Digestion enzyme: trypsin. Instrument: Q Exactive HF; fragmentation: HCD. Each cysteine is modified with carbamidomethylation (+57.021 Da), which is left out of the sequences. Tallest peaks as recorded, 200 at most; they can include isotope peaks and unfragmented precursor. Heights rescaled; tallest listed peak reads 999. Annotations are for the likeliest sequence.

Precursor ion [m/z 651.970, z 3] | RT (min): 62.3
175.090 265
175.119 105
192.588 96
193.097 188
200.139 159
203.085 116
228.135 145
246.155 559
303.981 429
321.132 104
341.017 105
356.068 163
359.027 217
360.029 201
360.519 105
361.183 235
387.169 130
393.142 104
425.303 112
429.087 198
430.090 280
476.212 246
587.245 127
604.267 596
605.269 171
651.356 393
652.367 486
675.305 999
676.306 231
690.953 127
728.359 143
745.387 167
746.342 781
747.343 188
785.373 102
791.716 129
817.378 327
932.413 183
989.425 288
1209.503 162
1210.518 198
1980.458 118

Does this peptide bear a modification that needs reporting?
No, there is none to report.

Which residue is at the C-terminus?
The residue is arginine (R).

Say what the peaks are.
[(175.090, "a2+"), (175.119, "y1+"), (200.139, "int(LN-CO)"), (203.085, "b2+"), (228.135, "int(LN)"), (246.155, "y2+"), (361.183, "y3+"), (387.169, "b4-H2O+"), (393.142, "int(GYGD)"), (476.212, "y4+"), (587.245, "y5-NH3+"), (604.267, "y5+"), (605.269, "y5+ isotope"), (675.305, "y6+"), (676.306, "y6+ isotope"), (728.359, "b7-NH3+"), (745.387, "b7+"), (746.342, "y7+"), (747.343, "y7+ isotope"), (817.378, "y8+"), (932.413, "y9+"), (989.425, "y10+"), (1209.503, "y12+")]

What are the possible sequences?
AMTTLNIGYGDAAAQDDAR
Chance of being right: 99%